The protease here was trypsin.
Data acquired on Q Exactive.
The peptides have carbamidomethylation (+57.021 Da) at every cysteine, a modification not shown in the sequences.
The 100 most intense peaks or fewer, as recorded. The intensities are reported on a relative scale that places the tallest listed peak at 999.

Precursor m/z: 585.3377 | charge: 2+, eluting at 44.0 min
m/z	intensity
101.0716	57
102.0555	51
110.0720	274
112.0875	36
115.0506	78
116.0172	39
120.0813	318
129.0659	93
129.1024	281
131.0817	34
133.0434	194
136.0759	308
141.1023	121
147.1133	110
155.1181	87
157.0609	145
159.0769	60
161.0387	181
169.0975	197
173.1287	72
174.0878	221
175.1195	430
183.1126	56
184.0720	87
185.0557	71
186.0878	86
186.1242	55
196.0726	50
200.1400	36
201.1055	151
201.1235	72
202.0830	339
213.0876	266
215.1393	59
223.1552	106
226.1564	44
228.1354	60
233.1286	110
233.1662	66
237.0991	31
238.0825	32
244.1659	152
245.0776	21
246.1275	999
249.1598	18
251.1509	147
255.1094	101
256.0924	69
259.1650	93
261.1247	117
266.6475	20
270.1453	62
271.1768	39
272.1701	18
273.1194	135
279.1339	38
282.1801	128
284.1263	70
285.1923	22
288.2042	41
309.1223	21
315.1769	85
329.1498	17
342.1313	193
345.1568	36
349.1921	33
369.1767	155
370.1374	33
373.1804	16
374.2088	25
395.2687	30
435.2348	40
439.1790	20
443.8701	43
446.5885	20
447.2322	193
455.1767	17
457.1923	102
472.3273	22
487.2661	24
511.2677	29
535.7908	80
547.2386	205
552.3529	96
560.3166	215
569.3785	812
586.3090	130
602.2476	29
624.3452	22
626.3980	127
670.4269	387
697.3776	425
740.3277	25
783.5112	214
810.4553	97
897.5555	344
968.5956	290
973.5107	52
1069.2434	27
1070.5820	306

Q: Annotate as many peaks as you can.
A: 175.1195 = y1 | 288.2042 = y2 | 472.3273 = y4 | 569.3785 = y5 | 285.1923 = y5²⁺ | 670.4269 = y6 | 783.5112 = y7 | 897.5555 = y8 | 968.5956 = y9 | 202.0830 = b2 | 273.1194 = b3 | 271.1768 = y2-NH3 | 552.3529 = y5-NH3 | 184.0720 = b2-H2O | 185.0557 = b2-NH3 | 255.1094 = b3-H2O | 256.0924 = b3-NH3 | 370.1374 = b4-NH3 | 174.0878 = a2 | 270.1453 = int TPA | 282.1801 = int PAI | 395.2687 = int PAIL | 112.0875 = immonium R-NH3

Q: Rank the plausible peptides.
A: NSANLTPAILR (99%)
Likely co-fragmented peptide: CIAPDEPYIHIGNTR, charge 3, m/z 585.96; its peaks: 447.2322 = y4 | 560.3166 = y5 | 697.3776 = y6 | 810.4553 = y7 | 1070.5820 = y9